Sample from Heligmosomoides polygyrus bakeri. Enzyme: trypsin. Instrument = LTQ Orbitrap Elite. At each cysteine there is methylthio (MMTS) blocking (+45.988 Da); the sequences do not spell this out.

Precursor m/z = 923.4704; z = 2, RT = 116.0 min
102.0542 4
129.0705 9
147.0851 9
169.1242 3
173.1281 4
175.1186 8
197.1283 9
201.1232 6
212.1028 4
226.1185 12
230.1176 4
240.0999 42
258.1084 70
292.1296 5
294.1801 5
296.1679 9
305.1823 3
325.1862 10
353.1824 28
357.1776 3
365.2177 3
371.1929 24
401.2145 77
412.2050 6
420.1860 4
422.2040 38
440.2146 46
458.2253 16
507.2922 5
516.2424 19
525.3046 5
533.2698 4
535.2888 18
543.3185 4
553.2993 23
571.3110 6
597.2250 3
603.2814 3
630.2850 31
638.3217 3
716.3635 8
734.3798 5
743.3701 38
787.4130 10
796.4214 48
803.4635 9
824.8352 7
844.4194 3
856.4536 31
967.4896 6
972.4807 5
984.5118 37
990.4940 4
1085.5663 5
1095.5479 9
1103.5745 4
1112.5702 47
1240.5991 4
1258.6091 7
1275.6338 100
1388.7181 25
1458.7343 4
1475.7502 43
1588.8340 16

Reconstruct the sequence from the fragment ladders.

Given a precursor m/z of 923.4704 and a charge of 2+, the neutral mass equals 1844.926 Da.

From a start of water plus a proton (19.018), the y ions read from the C-terminal end:
y1 175.1186: +156.1008 = R
y3 401.2145: +226.0959 = perhaps E + P (order unknown)
y4 516.2424: +115.0279 = D
y5 630.2850: +114.0426 = N
y6 743.3701: +113.0851 = L/I
y7 856.4536: +113.0835 = L/I
y8 984.5118: +128.0582 = Q
y9 1112.5702: +128.0584 = Q
y10 1275.6338: +163.0636 = Y
y11 1388.7181: +113.0843 = L/I
y12 1475.7502: +87.0321 = S
y13 1588.8340: +113.0838 = L/I
Remaining mass between the last y ion and MH+: 257.10 = perhaps A + W, or E + Q (order unknown)

Start at 1.007 (a proton) and follow the b series from the N-terminus:
b2 258.1084: +257.1011 = perhaps A + W, or E + Q (order unknown)
b3 371.1929: +113.0845 = L/I
b4 458.2253: +87.0324 = S
b5 571.3110: +113.0857 = L/I
b6 734.3798: +163.0688 = Y
b8 990.4940: +256.1142 = a mass that would fit Q + Q
b9 1103.5745: +113.0805 = L/I

Reading, N- to C-terminus: <257.1011>LSLYQQLLND<226.0959>R (unresolved stretches are given as masses). Leu and Ile weigh the same, so both are written L.

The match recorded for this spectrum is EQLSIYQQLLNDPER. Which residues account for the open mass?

The gap of 257.1011 is EQ, calculated 257.101.
The gap of 226.0959 is PE, calculated 226.095.
The whole peptide comes to 1844.927 Da, against 1844.926 measured.

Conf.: 99%
Matched peaks: 1275.6338 [y10]; 401.2145 [y3]; 258.1084 [b2]; 1112.5702 [y9]; 440.2146 [b4-H2O]; 1475.7502 [y12]; 240.0999 [b2-H2O]; 743.3701 [y6]; 984.5118 [y8]; 630.2850 [y5]; 856.4536 [y7]; 353.1824 [b3-H2O]; 1388.7181 [y11]; 371.1929 [b3]; 553.2993 [b5-H2O]; 516.2424 [y4]; 458.2253 [b4]; 1588.8340 [y13]; 1095.5479 [y9-NH3]; 716.3635 [b6-H2O]; 175.1186 [y1]; 1258.6091 [y10-NH3]; 967.4896 [y8-NH3]; 571.3110 [b5]; 201.1232 [int LS]; 292.1296 [int YQ]; 734.3798 [b6]; 972.4807 [b8-H2O]; 1085.5663 [b9-H2O]; 1458.7343 [y12-NH3]; 1103.5745 [b9]; 420.1860 [int YQQ]; 543.3185 [a5]; 533.2698 [int IYQQ]; 173.1281 [int LS-CO]; 990.4940 [b8]; 102.0542 [a1]; 844.4194 [b7-H2O]; 638.3217 [y10^2+]